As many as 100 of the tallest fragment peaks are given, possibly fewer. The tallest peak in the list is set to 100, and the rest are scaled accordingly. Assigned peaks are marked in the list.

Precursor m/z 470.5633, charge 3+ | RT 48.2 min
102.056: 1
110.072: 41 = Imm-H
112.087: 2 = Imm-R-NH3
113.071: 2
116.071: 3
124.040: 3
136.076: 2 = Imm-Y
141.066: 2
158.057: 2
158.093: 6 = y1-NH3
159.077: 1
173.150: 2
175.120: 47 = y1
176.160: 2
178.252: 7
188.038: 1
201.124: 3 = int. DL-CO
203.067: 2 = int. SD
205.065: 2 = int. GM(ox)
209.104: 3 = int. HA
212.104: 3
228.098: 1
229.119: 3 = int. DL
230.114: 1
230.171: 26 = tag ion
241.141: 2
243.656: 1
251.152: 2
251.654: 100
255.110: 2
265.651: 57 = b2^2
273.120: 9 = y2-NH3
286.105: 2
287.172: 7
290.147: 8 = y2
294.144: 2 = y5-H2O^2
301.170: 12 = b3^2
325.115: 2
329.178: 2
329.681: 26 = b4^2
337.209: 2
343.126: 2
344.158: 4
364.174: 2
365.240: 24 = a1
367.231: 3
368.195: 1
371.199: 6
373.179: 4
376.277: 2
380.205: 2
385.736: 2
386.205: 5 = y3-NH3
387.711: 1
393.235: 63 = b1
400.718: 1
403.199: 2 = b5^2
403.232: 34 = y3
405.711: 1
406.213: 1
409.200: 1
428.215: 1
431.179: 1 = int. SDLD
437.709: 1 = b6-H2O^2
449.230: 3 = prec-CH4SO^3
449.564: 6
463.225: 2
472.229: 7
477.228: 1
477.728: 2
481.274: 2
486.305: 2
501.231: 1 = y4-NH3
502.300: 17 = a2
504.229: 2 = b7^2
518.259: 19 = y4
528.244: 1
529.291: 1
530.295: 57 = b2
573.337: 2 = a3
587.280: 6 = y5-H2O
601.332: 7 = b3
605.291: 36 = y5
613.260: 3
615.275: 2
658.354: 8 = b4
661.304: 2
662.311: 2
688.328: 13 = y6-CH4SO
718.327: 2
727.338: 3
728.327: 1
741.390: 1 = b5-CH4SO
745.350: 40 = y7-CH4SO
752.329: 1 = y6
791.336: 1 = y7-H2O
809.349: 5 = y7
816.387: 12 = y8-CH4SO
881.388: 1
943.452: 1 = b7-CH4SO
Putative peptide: (tmt)-YHAGM(ox)SDLDR (0.99)
Modifications: a TMT 6/10/11-plex tag on the N-terminus and oxidation on M5; Elemental formula: C56[13C]4H93N16[15N]O20S; Monoisotopic mass: 1408.6608 Da; Precursor error: +5.1 ppm; Share of listed intensity explained: 73%; Observed mass: 1408.668 Da; Residues the ladder does not order: none

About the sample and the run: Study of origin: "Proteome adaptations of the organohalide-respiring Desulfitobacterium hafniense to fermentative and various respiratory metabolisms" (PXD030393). Taxonomy: Desulfitobacterium hafniense DCB-2. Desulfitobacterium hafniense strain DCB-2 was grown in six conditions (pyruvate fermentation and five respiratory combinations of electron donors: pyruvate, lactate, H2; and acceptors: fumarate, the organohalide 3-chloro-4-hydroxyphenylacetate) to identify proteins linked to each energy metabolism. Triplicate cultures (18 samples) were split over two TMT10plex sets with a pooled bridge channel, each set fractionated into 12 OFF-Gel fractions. Sample conditions: strain: DCB-2; material: cells; extract: OFF-Gel peptide fraction; fraction: 04. The peptides result from digestion with trypsin. Instrument: Orbitrap Fusion Lumos, HCD.